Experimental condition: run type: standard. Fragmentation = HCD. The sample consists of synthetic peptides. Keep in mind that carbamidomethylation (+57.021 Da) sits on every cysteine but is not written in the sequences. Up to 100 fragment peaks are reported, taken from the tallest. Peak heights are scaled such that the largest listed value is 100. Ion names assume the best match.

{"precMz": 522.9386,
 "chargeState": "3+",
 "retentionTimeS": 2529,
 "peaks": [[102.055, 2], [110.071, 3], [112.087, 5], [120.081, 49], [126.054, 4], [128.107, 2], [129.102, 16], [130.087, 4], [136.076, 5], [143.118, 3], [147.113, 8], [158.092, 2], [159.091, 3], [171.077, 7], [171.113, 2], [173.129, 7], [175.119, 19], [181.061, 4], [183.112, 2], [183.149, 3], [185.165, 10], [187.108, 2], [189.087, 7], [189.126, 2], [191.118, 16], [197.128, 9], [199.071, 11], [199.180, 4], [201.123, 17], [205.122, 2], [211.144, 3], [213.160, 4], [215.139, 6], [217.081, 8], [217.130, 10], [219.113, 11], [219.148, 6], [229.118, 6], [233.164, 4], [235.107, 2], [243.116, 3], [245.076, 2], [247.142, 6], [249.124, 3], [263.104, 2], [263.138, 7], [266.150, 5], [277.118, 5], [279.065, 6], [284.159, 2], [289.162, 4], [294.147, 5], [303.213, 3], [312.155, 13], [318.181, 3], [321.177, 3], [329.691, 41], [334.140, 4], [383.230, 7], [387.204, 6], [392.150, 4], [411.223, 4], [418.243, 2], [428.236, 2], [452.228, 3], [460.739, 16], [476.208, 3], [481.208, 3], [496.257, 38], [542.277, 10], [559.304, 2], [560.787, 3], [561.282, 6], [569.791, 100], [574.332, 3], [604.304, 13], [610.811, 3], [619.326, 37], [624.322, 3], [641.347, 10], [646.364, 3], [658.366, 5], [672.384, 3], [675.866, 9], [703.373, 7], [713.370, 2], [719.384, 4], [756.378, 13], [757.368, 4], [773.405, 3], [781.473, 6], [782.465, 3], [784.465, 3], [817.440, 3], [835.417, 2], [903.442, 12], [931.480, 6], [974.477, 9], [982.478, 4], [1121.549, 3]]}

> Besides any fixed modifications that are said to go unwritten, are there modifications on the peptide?
No modification to report.

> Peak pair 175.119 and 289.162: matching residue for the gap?
The residue mass of asparagine (N) is 114.043, which matches the gap of 114.043.

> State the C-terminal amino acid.
R (arginine).

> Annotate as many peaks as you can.
- 175.12: y(1)
- 289.16: y(2)
- 559.30: y(4)
- 329.69: y(5)^2
- 773.41: y(6)
- 387.20: y(6)^2
- 460.74: y(7)^2
- 496.26: y(8)^2
- 569.79: y(9)^2
- 619.33: y(10)^2
- 675.87: y(11)^2
- 719.38: y(12)^2
- 217.08: b(2)
- 158.09: y(1)-17
- 428.24: y(3)-17
- 542.28: y(4)-17
- 641.35: y(5)-17
- 321.18: y(5)-17^2
- 756.38: y(6)-17
- 903.44: y(7)-17
- 452.23: y(7)-17^2
- 974.48: y(8)-17
- 1121.55: y(9)-17
- 560.79: y(9)-18^2
- 561.28: y(9)-17^2
- 610.81: y(10)-17^2
- 199.07: b(2)-18
- 312.16: b(3)-18
- 411.22: b(4)-18
- 102.06: a(1)
- 189.09: a(2)
- 173.13: SL-28 internal
- 183.11: SL-18 internal
- 185.17: LV-28 internal
- 191.12: FA-28 internal
- 201.12: SL internal
- 213.16: LV internal
- 219.11: FA internal
- 219.15: VF-28 internal
- 235.11: FD-28 internal
- 247.14: VF internal
- 263.10: FD internal
- 318.18: VFA internal
- 334.14: AFD internal
- 481.21: FAFD internal
- 112.09: immonium R-17
- 120.08: immonium F

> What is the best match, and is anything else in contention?
ESLVFAFDVNRNR - 99%

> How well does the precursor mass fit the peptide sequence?
Referenced to the computed m/z of 522.9390, the error is -0.7 ppm.